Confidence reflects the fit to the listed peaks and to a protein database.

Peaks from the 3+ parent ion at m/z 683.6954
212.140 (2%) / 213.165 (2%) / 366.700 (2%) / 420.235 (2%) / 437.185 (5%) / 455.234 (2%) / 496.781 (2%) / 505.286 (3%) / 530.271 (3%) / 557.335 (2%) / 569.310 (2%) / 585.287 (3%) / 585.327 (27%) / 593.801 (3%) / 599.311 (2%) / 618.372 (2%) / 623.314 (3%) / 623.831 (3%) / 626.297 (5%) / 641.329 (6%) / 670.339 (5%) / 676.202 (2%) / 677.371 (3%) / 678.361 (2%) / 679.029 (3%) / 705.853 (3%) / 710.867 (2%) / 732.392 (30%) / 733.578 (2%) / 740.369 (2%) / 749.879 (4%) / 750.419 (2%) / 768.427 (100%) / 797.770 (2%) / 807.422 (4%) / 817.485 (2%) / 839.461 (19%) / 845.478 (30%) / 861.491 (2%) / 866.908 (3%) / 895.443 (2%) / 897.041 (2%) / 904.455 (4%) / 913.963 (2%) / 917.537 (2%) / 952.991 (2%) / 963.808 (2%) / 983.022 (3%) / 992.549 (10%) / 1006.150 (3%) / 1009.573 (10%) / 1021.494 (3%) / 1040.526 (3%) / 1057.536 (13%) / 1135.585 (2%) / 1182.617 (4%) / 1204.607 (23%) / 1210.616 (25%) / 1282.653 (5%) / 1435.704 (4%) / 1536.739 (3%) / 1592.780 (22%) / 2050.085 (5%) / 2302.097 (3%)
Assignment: KEDLVFIFW(+31.99)APENAPLK
Confidence: low, 40%
Could also be: another sequence or form (low, 60%)
Marked peaks:
768.427	y7
839.461	y8
420.235	y8^2
1057.536	y9
1204.607	y10
585.327	b5
732.392	b6
366.700	b6^2
845.478	b7
992.549	b8
496.781	b8^2
1210.616	b9
641.329	b10^2
895.443	b15^2
750.419	y7-H2O
593.801	y10-H2O^2
817.485	a7
1182.617	a9
437.185	int FW(+31.99)A
626.297	int FIFW(+31.99)

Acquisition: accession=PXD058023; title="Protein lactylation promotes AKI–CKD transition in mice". Taxon: Mus musculus. Sample details: material: kidney. Proteolytic enzyme: trypsin. The instrument used was timsTOF Pro. Note that fragments of known charge are reported as if singly charged.